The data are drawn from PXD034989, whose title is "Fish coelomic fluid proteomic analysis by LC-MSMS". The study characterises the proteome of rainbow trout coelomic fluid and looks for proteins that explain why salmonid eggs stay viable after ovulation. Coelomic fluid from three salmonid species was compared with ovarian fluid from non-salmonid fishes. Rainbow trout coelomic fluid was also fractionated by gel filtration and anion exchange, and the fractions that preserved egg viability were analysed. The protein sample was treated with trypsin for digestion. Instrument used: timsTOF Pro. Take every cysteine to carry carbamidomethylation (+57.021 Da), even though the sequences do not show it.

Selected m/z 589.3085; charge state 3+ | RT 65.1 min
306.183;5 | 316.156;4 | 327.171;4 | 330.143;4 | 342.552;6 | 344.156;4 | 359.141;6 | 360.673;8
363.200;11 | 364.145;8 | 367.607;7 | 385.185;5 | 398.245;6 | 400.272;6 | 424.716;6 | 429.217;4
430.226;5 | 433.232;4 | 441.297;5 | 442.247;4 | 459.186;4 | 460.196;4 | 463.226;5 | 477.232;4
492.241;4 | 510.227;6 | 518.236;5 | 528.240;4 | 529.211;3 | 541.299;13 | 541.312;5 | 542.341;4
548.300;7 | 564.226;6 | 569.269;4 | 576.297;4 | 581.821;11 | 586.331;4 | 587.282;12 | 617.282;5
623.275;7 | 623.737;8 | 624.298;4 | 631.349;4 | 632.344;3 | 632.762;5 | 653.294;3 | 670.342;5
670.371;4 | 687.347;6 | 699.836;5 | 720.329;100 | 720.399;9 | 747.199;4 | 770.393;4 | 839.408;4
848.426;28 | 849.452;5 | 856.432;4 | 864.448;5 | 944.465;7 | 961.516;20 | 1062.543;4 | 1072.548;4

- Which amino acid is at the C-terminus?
  It is arginine (R).

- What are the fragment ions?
  720.329 (y6), 848.426 (y7), 961.516 (y8), 587.282 (b5-H2O), 363.200 (y3), 360.673 (y6^2), 623.275 (y5), 687.347 (b6-NH3), 424.716 (y7^2), 1062.543 (y9), 477.232 (internal LTFD), 492.241 (y4), 459.186 (internal PMET)

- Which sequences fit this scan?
  QLTFDVTLKPMETSR (99%)

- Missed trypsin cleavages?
  None.